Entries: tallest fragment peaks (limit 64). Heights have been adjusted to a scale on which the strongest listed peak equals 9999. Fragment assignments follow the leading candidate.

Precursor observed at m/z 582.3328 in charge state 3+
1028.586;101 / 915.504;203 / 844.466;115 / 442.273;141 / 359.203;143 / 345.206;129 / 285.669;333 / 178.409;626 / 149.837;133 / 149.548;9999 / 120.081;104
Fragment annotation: {"120.08": "Imm-F", "285.67": "b(2)^2", "359.20": "b(3)^2", "442.27": "b(1)", "844.47": "y(6)", "915.50": "y(7)", "1028.59": "y(8)"}
Call: (tmtpro)-HQFLAEILQWR - good
Precursor error: +1.2 ppm | Cleavages seen: 5 of 10 | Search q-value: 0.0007 | Organism: Homo sapiens | Measured neutral mass: 1743.977 Da

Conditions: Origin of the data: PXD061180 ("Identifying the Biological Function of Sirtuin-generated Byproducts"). Origin (species): Homo sapiens. Conditions of this sample: strain: HCT116; material: cell lysate; extract: soluble fraction after 48-58 °C heat gradient; multiplexed treatments: water control, O-acetyl-ADP-ribose, ADP-ribose, nicotinamide, NAD, AMP (1 mM each). Proteolysis: trypsin. Mass spectrometer Orbitrap Fusion Lumos, fragmentation HCD.